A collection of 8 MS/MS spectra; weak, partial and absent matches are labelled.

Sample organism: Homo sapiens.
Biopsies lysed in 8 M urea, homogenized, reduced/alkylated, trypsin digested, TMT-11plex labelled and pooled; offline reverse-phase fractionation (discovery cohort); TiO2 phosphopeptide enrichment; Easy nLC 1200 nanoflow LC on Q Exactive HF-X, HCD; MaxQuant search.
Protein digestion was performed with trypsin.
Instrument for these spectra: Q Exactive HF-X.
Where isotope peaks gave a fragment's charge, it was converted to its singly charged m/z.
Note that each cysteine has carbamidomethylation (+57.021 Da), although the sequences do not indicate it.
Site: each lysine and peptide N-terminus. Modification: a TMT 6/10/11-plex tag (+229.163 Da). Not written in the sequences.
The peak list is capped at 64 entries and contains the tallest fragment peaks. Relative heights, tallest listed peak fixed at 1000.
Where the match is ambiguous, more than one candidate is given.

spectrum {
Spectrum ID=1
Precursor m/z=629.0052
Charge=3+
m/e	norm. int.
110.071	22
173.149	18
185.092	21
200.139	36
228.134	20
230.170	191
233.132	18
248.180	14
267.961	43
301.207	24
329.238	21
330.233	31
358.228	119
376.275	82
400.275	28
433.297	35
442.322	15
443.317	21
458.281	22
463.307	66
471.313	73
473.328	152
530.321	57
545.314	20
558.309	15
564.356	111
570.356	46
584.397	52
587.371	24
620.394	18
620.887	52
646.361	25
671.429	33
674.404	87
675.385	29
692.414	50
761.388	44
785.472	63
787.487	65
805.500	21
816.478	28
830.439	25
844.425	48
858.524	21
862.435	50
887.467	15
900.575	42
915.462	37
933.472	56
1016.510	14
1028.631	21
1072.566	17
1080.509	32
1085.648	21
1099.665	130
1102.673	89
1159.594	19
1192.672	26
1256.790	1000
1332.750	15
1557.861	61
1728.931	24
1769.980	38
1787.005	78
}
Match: EVSTN(deam)TAM(ox)IQTSK
P(correct): 0.98
Alternatives: none found
Measured neutral mass: 1883.994 Da
Residues the ladder does not order: E1-V2
Assignments: 230.170 cleaved tag, 376.275 y1+, 458.281 b2+, 463.307 y2+, 545.314 b3+, 564.356 y3+, 646.361 b4+, 674.404 y4-H2O+, 675.385 y4-NH3+, 692.414 y4+, 761.388 b5+, 787.487 y5-H2O+, 805.500 y5+, 844.425 b6-H2O+, 862.435 b6+, 915.462 b7-H2O+, 933.472 b7+, 1016.510 b8-CH4SO+, 1080.509 b8+

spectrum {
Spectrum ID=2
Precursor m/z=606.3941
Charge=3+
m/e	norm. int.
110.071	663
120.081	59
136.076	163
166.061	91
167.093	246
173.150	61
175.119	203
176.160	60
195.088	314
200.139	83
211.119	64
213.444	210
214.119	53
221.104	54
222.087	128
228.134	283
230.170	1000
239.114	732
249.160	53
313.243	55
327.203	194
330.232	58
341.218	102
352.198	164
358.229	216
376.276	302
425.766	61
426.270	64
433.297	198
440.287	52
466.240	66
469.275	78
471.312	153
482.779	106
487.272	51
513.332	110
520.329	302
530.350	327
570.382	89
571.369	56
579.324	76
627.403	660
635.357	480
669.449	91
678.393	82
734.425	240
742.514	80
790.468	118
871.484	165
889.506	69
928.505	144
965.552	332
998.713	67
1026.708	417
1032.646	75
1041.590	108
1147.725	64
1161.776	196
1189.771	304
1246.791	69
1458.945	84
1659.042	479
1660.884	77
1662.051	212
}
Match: QIVVKYPPGK at M+1
P(correct): 0.99
Alternatives: none found
Measured neutral mass: 1816.160 Da (M+1 peak)
Residues the ladder does not order: none
Assignments: 136.076 imm(Y), 230.170 cleaved tag, 330.232 a1+, 358.229 b1+, 376.276 y1+, 433.297 y2+, 471.312 b2+, 530.350 y3+, 570.382 b3+, 627.403 y4+, 669.449 b4+, 790.468 y5+, 998.713 a5+, 1026.708 b5+, 1147.725 y6+, 1161.776 a6+, 1189.771 b6+, 1246.791 y7+, 1458.945 y9+

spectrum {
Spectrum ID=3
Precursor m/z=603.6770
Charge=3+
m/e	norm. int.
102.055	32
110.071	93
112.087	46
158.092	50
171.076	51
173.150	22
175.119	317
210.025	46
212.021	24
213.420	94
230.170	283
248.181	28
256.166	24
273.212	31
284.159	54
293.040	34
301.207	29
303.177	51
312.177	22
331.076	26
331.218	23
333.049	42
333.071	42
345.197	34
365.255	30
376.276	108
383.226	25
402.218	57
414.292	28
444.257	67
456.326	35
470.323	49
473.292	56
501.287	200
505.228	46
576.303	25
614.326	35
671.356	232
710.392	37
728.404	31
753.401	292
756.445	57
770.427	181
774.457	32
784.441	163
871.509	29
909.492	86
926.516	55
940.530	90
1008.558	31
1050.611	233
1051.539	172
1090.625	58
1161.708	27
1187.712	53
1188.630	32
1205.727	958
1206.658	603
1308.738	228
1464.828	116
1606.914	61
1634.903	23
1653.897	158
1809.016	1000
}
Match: DGVP(ox)GLVGVP(ox)GRP(ox)GVR
P(correct): 0.75
Alternatives: none found
Measured neutral mass: 1808.009 Da
Assignments: 112.087 imm(R-NH3), 158.092 y1-NH3+, 175.119 y1+, 230.170 cleaved tag, 256.166 VGV internal, 284.159 P(ox)GL internal, 345.197 b1+, 383.226 VP(ox)GL internal, 402.218 b2+, 444.257 y4+, 473.292 a3+, 501.287 b3+, 671.356 b5+, 753.401 y7-NH3+, 756.445 a6+, 770.427 y7+, 784.441 b6+, 909.492 y9-NH3+, 926.516 y9+, 940.530 b8+, 1008.558 y10-NH3+, 1308.738 y13+, 1464.828 y15+, 1606.914 a15+, 1634.903 b15+, 1809.016 p+

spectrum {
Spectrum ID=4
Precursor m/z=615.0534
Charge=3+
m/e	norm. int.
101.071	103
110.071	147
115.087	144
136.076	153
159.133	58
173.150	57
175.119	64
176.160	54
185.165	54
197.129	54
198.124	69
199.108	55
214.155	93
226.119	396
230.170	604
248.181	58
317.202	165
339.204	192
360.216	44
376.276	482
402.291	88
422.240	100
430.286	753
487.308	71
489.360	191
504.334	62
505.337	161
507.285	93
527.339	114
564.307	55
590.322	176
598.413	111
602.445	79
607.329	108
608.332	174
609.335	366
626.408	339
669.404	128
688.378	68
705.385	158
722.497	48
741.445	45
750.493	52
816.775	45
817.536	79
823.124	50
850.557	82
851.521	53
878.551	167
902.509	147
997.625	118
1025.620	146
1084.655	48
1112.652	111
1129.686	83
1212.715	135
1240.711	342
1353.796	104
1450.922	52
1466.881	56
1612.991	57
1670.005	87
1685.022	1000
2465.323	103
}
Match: YKQFSQILK at M+1
P(correct): 0.99
Alternatives: none found
Measured neutral mass: 1842.138 Da (M+1 peak)
Residues the ladder does not order: Y1-K2
Assignments: 101.071 imm(Q), 136.076 imm(Y), 230.170 cleaved tag, 376.276 y1+, 489.360 y2+, 602.445 y3+, 722.497 a2+, 750.493 b2+, 817.536 y5+, 850.557 a3+, 878.551 b3+, 997.625 a4+, 1025.620 b4+, 1084.655 a5+, 1112.652 b5+, 1212.715 a6+, 1240.711 b6+, 1353.796 b7+, 1466.881 b8+

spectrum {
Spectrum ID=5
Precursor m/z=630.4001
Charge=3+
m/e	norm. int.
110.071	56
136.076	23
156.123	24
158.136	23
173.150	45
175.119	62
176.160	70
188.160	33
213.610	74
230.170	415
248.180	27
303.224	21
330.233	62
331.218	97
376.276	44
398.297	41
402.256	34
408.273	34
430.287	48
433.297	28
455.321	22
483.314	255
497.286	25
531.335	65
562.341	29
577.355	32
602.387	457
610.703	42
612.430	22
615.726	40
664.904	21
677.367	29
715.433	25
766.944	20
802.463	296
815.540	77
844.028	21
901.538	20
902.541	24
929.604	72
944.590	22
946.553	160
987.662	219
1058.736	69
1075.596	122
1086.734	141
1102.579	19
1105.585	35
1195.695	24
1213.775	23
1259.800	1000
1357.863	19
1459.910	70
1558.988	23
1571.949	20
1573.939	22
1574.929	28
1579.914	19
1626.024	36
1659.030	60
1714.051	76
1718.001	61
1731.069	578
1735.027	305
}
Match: TVTVKVPQKNS at M+1
P(correct): 0.99
Alternatives: none found
Measured neutral mass: 1888.178 Da (M+1 peak)
Residues the ladder does not order: V4-K5, P7-Q8, K9-S11
Assignments: 230.170 cleaved tag, 303.224 a1+, 331.218 b1+, 430.287 b2+, 531.335 b3+, 577.355 y3+, 802.463 y5+, 901.538 y6+, 902.541 y6+ isotope, 987.662 b5+, 1058.736 a6+, 1086.734 b6+, 1357.863 y8+

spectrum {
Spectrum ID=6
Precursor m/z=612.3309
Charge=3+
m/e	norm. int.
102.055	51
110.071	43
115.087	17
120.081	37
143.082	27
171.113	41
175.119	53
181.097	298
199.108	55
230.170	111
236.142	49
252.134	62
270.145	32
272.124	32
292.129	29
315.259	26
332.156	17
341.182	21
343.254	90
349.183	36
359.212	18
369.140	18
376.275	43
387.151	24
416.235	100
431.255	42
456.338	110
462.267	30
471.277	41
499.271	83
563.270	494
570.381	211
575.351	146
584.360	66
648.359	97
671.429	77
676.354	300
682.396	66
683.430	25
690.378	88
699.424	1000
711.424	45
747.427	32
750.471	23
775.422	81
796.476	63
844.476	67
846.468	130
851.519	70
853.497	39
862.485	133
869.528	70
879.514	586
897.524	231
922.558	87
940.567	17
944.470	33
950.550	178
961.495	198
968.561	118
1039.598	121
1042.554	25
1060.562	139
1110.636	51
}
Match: EGM(ox)LVVN(deam)GVDLLSSR
P(correct): 0.90
Alternatives: none found
Measured neutral mass: 1833.971 Da
Residues the ladder does not order: G8-V9
Assignments: 102.055 imm(E), 175.119 y1+, 230.170 cleaved tag, 272.124 VN(deam)G internal, 332.156 y3-NH3+, 349.183 y3+, 359.212 b1+, 387.151 N(deam)GVD internal, 416.235 b2+, 462.267 y4+, 499.271 b3-CH4SO+, 563.270 b3+, 575.351 y5+, 648.359 a4+, 676.354 b4+, 690.378 y6+, 711.424 b5-CH4SO+, 747.427 a5+, 775.422 b5+, 846.468 y8+, 944.470 y9-NH3+, 961.495 y9+, 1042.554 y10-H2O+, 1060.562 y10+

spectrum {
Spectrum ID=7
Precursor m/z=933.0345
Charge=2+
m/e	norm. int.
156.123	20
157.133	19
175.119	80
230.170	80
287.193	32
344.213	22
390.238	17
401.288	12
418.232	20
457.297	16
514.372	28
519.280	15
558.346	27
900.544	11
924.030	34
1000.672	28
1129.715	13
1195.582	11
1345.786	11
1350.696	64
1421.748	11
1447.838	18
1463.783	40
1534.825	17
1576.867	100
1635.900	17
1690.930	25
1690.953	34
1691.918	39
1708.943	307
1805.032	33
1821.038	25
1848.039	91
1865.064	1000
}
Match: GMTSEEKEILIR at M+1
P(correct): 0.99
Alternatives: none found
Measured neutral mass: 1864.054 Da (M+1 peak)
Residues the ladder does not order: S4-E5, K7-E8
Assignments: 175.119 y1+, 230.170 cleaved tag, 287.193 b1+, 390.238 a2+, 401.288 y3+, 418.232 b2+, 514.372 y4+, 519.280 b3+, 924.030 p-NH3++, 1000.672 y6+, 1129.715 y7+, 1345.786 y9+, 1350.696 b8+, 1463.783 b9+, 1576.867 b10+

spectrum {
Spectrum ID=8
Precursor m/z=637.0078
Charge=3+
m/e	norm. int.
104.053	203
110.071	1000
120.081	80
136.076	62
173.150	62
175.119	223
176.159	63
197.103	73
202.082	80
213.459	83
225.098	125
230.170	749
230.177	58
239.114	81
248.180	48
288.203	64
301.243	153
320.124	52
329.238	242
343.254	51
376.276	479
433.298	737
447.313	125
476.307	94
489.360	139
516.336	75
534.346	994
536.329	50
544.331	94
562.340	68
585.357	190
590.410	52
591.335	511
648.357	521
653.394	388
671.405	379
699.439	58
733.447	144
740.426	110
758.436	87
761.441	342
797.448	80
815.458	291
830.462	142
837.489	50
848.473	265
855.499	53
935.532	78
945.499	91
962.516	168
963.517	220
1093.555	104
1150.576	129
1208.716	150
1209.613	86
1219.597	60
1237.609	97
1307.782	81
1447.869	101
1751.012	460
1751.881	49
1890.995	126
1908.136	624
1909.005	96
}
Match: VFN(deam)GLSNMGSHTGK at M+1
P(correct): 0.90
Alternatives: none found
Measured neutral mass: 1908.002 Da (M+1 peak)
Residues the ladder does not order: none
Assignments: 104.053 imm(M), 110.071 imm(H), 120.081 imm(F), 197.103 SH-CO internal, 202.082 SN internal, 225.098 SH internal, 230.170 cleaved tag, 239.114 HT internal, 301.243 a1+, 320.124 FN(deam)G internal, 329.238 b1+, 376.276 y1+, 433.298 y2+, 476.307 b2+, 516.336 y3-H2O+, 534.346 y3+, 591.335 b3+, 648.357 b4+, 653.394 y4-H2O+, 671.405 y4+, 733.447 a5+, 740.426 y5-H2O+, 758.436 y5+, 761.441 b5+, 797.448 y6-H2O+, 815.458 y6+, 830.462 b6-H2O+, 848.473 b6+, 962.516 b7+, 963.517 b7+ isotope, 1093.555 b8+, 1150.576 b9+, 1209.613 a10+, 1219.597 b10-H2O+, 1237.609 b10+